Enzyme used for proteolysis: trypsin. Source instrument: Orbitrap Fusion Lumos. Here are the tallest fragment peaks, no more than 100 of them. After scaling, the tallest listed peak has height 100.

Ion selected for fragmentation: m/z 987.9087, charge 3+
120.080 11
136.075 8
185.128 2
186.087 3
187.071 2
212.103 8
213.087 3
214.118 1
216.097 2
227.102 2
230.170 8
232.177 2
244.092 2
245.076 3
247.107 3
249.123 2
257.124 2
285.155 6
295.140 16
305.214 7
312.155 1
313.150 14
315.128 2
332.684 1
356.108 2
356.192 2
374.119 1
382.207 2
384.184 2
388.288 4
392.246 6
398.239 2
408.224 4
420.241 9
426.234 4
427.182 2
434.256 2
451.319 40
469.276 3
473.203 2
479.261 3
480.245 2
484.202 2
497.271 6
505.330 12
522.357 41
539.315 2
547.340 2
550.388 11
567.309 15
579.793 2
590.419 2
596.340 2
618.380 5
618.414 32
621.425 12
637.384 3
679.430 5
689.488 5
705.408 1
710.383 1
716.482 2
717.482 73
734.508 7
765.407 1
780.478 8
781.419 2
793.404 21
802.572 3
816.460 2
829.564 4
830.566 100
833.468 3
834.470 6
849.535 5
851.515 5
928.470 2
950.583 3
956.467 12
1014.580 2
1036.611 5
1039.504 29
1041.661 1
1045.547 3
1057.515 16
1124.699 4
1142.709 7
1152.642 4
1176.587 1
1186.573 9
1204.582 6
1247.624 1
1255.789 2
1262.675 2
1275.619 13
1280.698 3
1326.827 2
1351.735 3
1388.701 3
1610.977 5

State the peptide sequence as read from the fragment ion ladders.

A neutral mass of 2960.704 Da follows from the precursor at m/z 987.9087 with charge 3+.

The y ions, taken from the C-terminus, build up from water plus a proton (19.018):
y1 451.319: +432.301 = K(+304.21)
y2 522.357: +71.038 = A
y3 621.425: +99.068 = V
y4 734.508: +113.083 = L/I
y5 849.535: +115.027 = D
y6 950.583: +101.048 = T
y8 1152.642: +202.059 = possibly A + M, or D + S
y9 1280.698: +128.056 = Q
y10 1351.735: +71.037 = A
Interval from the last y ion to the full peptide (MH+): 1609.98 = a gap (residues unknown)

Reading from the N-terminal end, the b series starts at a proton (1.007):
b1 392.246: +391.239 = S with the terminal +304.21
b2 505.330: +113.084 = L/I
b3 618.414: +113.084 = L/I
b4 717.482: +99.068 = V
b5 830.566: +113.084 = L/I
b7 1041.661: +211.095 = possibly N + P
b8 1142.709: +101.048 = T
b9 1255.789: +113.080 = L/I
b10 1326.827: +71.038 = A
b? 1610.977: +284.150 = possibly Q + R

From these steps alone: (tmtpro)-SLLVL(211.095 Da)TLA(284.150 Da)AQ(202.059 Da)TDLVAK(tmtpro). L = Leu or Ile.

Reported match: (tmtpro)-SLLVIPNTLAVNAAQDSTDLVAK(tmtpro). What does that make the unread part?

PN accounts for the 211.095 gap (calc. 211.096).
VNA accounts for the 284.150 gap (calc. 284.148).
DS accounts for the 202.059 gap (calc. 202.059).
Total: 2960.704 Da calculated, 2960.704 Da from the precursor.

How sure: almost certain
Peak assignments: b5 (830.57); b4 (717.48); y2 (522.36); y1 (451.32); b3 (618.41); int. PNT-H2O (295.14); int. PNT (313.15); b2 (505.33); y3 (621.43); int. PN (212.10); b8 (1142.71); tag ion (305.21); y4 (734.51); int. AVN (285.16); int. PNTLA (497.27); b1 (392.25); y5 (849.54); a4 (689.49); b13 (1610.98); int. IPNT (426.23); y8 (1152.64); b8-H2O (1124.70); a5 (802.57); y6 (950.58); y10 (1351.74); y9 (1280.70); int. NA (186.09); a3 (590.42); b10 (1326.83); int. NAA (257.12); int. PNTLAV (596.34); int. AVNA (356.19); int. LAVN (398.24); int. LA (185.13); int. QD (244.09); int. AQD (315.13); b9 (1255.79); int. NT (216.10); b7 (1041.66); int. VN (214.12)